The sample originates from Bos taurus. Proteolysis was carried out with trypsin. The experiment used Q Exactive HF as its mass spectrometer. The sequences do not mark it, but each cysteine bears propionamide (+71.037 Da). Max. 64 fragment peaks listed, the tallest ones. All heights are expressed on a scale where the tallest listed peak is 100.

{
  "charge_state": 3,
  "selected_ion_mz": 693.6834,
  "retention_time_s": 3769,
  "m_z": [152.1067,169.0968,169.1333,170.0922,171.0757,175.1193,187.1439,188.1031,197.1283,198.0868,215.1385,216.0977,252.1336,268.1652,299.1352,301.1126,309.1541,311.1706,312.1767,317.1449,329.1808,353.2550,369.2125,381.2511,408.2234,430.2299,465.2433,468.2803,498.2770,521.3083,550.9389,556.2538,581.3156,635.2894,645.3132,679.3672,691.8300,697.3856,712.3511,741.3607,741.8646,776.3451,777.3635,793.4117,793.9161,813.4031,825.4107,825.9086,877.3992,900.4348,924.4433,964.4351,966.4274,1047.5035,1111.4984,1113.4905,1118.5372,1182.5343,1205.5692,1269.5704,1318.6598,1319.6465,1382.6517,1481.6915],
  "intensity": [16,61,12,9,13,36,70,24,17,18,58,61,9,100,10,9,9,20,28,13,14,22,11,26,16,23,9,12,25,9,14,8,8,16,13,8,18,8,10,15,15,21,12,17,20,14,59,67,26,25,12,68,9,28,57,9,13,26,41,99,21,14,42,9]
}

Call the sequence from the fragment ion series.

The precursor appears at m/z 693.6834 with charge 3+; its neutral mass is 2078.028 Da.

y ladder, starting at 19.018 for water plus a proton, read from the C-terminus:
y1 175.1193: +156.1015 = R
y2 312.1767: +137.0574 = H
y4 498.2770: +186.1003 = tentatively S + V, order unknown
y5 645.3132: +147.0362 = M(+15.99)
y6 776.3451: +131.0319 = M
y7 877.3992: +101.0541 = T
y8 964.4351: +87.0359 = S
y9 1111.4984: +147.0633 = F
y10 1182.5343: +71.0359 = A
y11 1269.5704: +87.0361 = S
y12 1382.6517: +113.0813 = L/I
Gap between the last y ion and the whole peptide (MH+): 696.38 = residues left unassigned

The b ions, taken from the N-terminus, build up from a proton (1.007):
b2 215.1385: +214.1312 = tentatively L/I + T, order unknown
b3 329.1808: +114.0423 = N
b4 430.2299: +101.0491 = T
b 697.3856: +267.1557 = residues left unassigned

Putting the steps together: (214.1312 Da)NT(267.1557 Da)LSAFSTMM(ox)(186.1003 Da)HR. This is not a full sequence. Any L could be I.

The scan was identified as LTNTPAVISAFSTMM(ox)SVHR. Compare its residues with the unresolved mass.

214.1312: LT, 214.132 by calculation
267.1557: PAV, 267.158 by calculation
186.1003: SV, 186.100 by calculation
Calculated mass 2078.029 Da; observed 2078.028 Da.

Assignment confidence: 98%
Explained peaks:
268.1652  PAV internal
1269.5704  y11
187.1439  a2
964.4351  y8
825.9086  y15^2 13C
169.0968  PA internal
216.0977  TN internal
825.4107  y15^2
215.1385  b2
1111.4984  y9
1382.6517  y12
1205.5692  y11-CH4SO
175.1193  y1
312.1767  y2
1047.5035  y9-CH4SO
1182.5343  y10
381.2511  PAVI internal
877.3992  y7
498.2770  y4
900.4348  y8-CH4SO
188.1031  TN-CO internal
430.2299  b4
1318.6598  y12-CH4SO
776.3451  y6
311.1706  b3-H2O
793.9161  y15-CH4SO^2 13C
691.8300  y12^2
198.0868  TN-H2O internal
793.4117  y15-CH4SO^2
197.1283  b2-H2O
635.2894  y11^2
741.8646  y13^2 13C
741.3607  y13^2
813.4031  y7-CH4SO
329.1808  b3
645.3132  y5
1118.5372  y10-CH4SO
317.1449  TNT internal
924.4433  y17-NH3^2
468.2803  PAVIS internal
369.2125  TPAV internal
299.1352  TNT-H2O internal
712.3511  y6-CH4SO
581.3156  y5-CH4SO
697.3856  b7
556.2538  y9^2